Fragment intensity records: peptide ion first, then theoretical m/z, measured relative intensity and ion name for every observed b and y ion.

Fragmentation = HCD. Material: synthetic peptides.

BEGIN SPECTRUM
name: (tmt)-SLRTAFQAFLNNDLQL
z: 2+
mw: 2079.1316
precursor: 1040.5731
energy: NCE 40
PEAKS
[132.102, 8] <y1>
[260.160, 8] <y2>
[317.202, 17] <b1>
[430.286, 8] <b2>
[552.822, 94] <b8++>
[586.387, 11] <b3>
[626.356, 100] <b9++>
[682.898, 34] <b10++>
[687.435, 5] <b4>
[739.919, 43] <b11++>
[758.472, 10] <b5>
[796.941, 19] <b12++>
[854.454, 75] <b13++>
[905.541, 22] <b6>
[910.996, 4] <b14++>
[1033.599, 30] <b7>
[1104.636, 38] <b8>
[1251.705, 34] <b9>
[1364.789, 9] <b10>
[1478.832, 10] <b11>
[1592.875, 3] <b12>
[1707.902, 16] <b13>
END SPECTRUM

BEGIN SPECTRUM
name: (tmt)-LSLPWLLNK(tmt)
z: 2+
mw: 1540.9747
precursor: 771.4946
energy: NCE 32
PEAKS
[343.254, 28] <b1>
[376.276, 15] <y1>
[430.286, 44] <b2>
[490.319, 23] <y2>
[500.313, 6] <y6++>
[543.370, 77] <b3>
[556.855, 3] <y7++>
[603.403, 24] <y3>
[640.423, 3] <b4>
[716.487, 16] <y4>
[826.502, 11] <b5>
[902.566, 8] <y5>
[939.586, 14] <b6>
[999.619, 100] <y6>
[1052.671, 10] <b7>
[1112.703, 10] <y7>
[1166.714, 5] <b8>
[1199.735, 22] <y8>
END SPECTRUM

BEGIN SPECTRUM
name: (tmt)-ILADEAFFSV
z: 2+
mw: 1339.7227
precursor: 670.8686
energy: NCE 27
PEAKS
[118.086, 4] <y1>
[205.118, 45] <y2>
[343.254, 5] <b1>
[352.187, 14] <y3>
[456.338, 2] <b2>
[499.255, 3] <y4>
[527.375, 3] <b3>
[642.402, 9] <b4>
[771.445, 20] <b5>
[842.482, 100] <b6>
[989.551, 94] <b7>
[1136.619, 18] <b8>
END SPECTRUM

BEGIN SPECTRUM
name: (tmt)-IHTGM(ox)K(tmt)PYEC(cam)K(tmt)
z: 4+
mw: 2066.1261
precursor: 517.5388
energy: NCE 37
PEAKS
[240.660, 37] <b2++>
[268.657, 7] <y2++>
[291.184, 24] <b3++>
[319.695, 51] <b4++>
[343.254, 48] <b1>
[376.276, 80] <y1>
[381.563, 43] <b6+++>
[393.212, 36] <b5++>
[413.914, 6] <b7+++>
[428.246, 3] <y6+++>
[463.236, 31] <y5++>
[468.269, 8] <b8+++>
[480.313, 58] <b2>
[511.283, 7] <b9+++>
[536.306, 100] <y2>
[571.841, 29] <b6++>
[581.361, 6] <b3>
[638.382, 12] <b4>
[641.865, 35] <y6++>
[665.349, 74] <y3>
[715.383, 7] <y7++>
[743.894, 16] <y8++>
[794.417, 5] <y9++>
[828.412, 37] <y4>
[925.465, 70] <y5>
END SPECTRUM

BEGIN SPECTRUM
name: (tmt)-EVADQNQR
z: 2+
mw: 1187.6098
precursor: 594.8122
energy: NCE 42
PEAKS
[175.119, 58] <y1>
[303.178, 15] <y2>
[359.213, 52] <b1>
[417.220, 10] <y3>
[458.281, 47] <b2>
[529.318, 33] <b3>
[545.279, 100] <y4>
[644.345, 96] <b4>
[731.343, 17] <y6>
[772.404, 29] <b5>
[830.411, 38] <y7>
[886.447, 13] <b6>
END SPECTRUM

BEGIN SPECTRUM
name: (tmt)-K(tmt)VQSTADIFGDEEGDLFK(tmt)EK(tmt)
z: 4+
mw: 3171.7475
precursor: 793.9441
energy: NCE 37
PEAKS
[294.218, 3] <b1++>
[343.752, 4] <b2++>
[376.276, 11] <y1>
[407.781, 10] <b3++>
[431.792, 3] <y3++>
[451.297, 7] <b4++>
[501.821, 10] <b5++>
[505.318, 12] <y2>
[537.340, 8] <b6++>
[561.868, 28] <y5++>
[587.428, 4] <b1>
[594.853, 100] <b7++>
[619.381, 2] <y6++>
[647.892, 11] <y7++>
[651.395, 26] <b8++>
[686.497, 2] <b2>
[712.414, 7] <y8++>
[724.929, 10] <b9++>
[753.440, 4] <b10++>
[776.935, 13] <y9++>
[810.953, 13] <b11++>
[814.555, 2] <b3>
[834.448, 5] <y10++>
[862.959, 23] <y11++>
[875.475, 5] <b12++>
[901.587, 1] <b4>
[936.493, 19] <y12++>
[939.996, 3] <b13++>
[993.035, 8] <y13++>
[1002.635, 1] <b5>
[1009.645, 3] <y4>
[1026.020, 8] <b15++>
[1050.549, 5] <y14++>
[1082.562, 1] <b16++>
[1086.067, 2] <y15++>
[1122.729, 1] <y5>
[1136.591, 2] <y16++>
[1180.107, 2] <y17++>
[1188.699, 7] <b7>
[1294.777, 2] <y7>
[1301.783, 2] <b8>
END SPECTRUM

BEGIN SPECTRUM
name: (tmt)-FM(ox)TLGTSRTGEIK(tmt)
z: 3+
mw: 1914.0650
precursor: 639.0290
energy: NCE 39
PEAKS
[376.276, 100] <y1>
[377.239, 42] <b1>
[466.790, 18] <y6++>
[489.360, 67] <y2>
[510.306, 25] <y7++>
[524.274, 5] <b2>
[560.830, 6] <y8++>
[570.308, 7] <b8++>
[589.341, 22] <y9++>
[625.322, 13] <b3>
[645.883, 100] <y10++>
[675.424, 56] <y4>
[696.406, 24] <y11++>
[713.864, 6] <b11++>
[769.924, 4] <y12++>
[776.472, 44] <y5>
[795.427, 7] <b5>
[896.475, 3] <b6>
[1120.652, 3] <y8>
[1177.674, 3] <y9>
[1538.841, 5] <y12>
[1539.804, 5] <b12>
END SPECTRUM

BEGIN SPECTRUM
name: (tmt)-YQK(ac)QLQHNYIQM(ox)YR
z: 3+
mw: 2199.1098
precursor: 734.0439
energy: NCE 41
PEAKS
[175.119, 49] <y1>
[338.182, 28] <y2>
[346.202, 43] <b3++>
[393.234, 58] <b1>
[445.215, 2] <y6++>
[466.774, 4] <b5++>
[485.218, 2] <y3>
[521.292, 100] <b2>
[599.333, 8] <b7++>
[613.276, 5] <y4>
[656.354, 20] <b8++>
[691.398, 82] <b3>
[726.360, 4] <y5>
[737.886, 5] <b9++>
[819.456, 100] <b4>
[932.540, 32] <b5>
[1060.599, 19] <b6>
END SPECTRUM